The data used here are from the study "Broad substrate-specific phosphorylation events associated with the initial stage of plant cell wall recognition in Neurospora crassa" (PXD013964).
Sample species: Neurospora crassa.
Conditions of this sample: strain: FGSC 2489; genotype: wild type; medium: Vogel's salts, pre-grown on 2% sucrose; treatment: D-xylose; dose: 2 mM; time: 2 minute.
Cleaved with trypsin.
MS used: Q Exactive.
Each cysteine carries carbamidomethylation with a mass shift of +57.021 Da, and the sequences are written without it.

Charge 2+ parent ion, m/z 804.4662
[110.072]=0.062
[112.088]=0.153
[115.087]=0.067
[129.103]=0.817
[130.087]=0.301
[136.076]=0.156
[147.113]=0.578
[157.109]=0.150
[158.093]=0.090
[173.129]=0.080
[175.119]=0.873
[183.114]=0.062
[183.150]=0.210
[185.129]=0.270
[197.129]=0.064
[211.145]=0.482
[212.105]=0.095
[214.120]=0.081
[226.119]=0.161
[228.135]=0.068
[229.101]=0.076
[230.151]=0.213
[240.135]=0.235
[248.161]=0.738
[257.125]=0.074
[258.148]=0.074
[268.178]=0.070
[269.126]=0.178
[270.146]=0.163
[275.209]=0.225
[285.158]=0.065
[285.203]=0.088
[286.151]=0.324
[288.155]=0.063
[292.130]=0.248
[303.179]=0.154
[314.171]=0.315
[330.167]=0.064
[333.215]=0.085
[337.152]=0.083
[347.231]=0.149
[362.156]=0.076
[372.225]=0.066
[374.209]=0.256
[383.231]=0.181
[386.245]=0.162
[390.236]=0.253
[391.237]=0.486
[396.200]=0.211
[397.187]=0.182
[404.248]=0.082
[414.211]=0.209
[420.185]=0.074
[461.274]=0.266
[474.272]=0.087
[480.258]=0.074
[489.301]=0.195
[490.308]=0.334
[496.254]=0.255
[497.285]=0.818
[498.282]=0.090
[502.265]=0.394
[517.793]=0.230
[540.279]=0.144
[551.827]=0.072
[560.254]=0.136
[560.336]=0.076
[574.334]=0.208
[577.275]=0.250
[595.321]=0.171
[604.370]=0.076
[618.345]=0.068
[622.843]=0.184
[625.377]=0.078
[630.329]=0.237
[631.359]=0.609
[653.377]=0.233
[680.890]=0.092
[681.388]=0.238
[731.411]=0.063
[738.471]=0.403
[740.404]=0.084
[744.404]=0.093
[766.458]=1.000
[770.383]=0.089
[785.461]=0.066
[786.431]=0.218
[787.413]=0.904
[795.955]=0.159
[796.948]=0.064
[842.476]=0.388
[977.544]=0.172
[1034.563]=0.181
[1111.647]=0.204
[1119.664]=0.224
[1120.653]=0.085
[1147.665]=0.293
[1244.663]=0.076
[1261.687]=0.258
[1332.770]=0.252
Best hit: RKPDGVLPNGLNVTK [99%]
Elemental formula: C70H122N22O21
Precursor error: +1.5 ppm
Intensity explained: 44%
Backbone bonds with an ion: 10 of 14
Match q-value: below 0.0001
Protein match: Glycogen [starch] synthase (gsy-1, O93869)
Measured neutral mass: 1606.918 Da
Fragment annotation:
m/z 766.458: b7
m/z 497.285: b4
m/z 129.103: y1-H2O
m/z 248.161: y2
m/z 631.359: b12 2+
m/z 147.113: y1
m/z 842.476: y8
m/z 130.087: y1-NH3
m/z 1147.665: b11
m/z 461.274: y4
m/z 1261.687: b12
m/z 496.254: PNGLN internal
m/z 653.377: b6
m/z 517.793: b10 2+
m/z 1119.664: a11
m/z 230.151: y2-H2O
m/z 574.334: b11 2+
m/z 1111.647: y11
m/z 622.843: b12-NH3 2+
m/z 1034.563: b10
m/z 269.126: PNG internal
m/z 977.544: b9
m/z 595.321: PNGLNV internal
m/z 795.955: prec-NH3 2+
m/z 112.088: immonium R-NH3
m/z 347.231: y3
m/z 680.890: b13 2+
m/z 285.203: b2
m/z 625.377: a6
m/z 1244.663: b12-NH3
m/z 480.258: b4-NH3
m/z 268.178: b2-NH3
m/z 285.158: NGL internal
m/z 731.411: b14 2+